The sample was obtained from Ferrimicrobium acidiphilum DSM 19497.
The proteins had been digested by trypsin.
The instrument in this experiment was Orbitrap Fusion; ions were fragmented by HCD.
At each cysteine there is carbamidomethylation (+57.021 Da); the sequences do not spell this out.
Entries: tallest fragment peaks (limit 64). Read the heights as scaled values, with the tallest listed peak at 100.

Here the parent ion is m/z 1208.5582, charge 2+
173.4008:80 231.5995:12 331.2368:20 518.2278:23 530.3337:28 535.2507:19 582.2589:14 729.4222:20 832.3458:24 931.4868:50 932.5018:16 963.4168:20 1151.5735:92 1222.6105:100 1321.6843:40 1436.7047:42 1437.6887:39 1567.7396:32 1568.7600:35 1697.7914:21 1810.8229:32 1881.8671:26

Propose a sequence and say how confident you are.
- SYGNLANEMDVAGYSDAQAQAIK | confident

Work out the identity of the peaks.
m/z 331.2368: y3
m/z 530.3337: y5
m/z 729.4222: y7
m/z 931.4868: y9
m/z 1151.5735: y11
m/z 1222.6105: y12
m/z 1321.6843: y13
m/z 1436.7047: y14
m/z 1567.7396: y15
m/z 1810.8229: y17
m/z 1881.8671: y18
m/z 535.2507: b5
m/z 518.2278: b5-NH3
m/z 832.3458: b8-NH3

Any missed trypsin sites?
None.

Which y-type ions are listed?
y3, y5, y7, y9, y11, y12, y13, y14, y15, y17 and y18.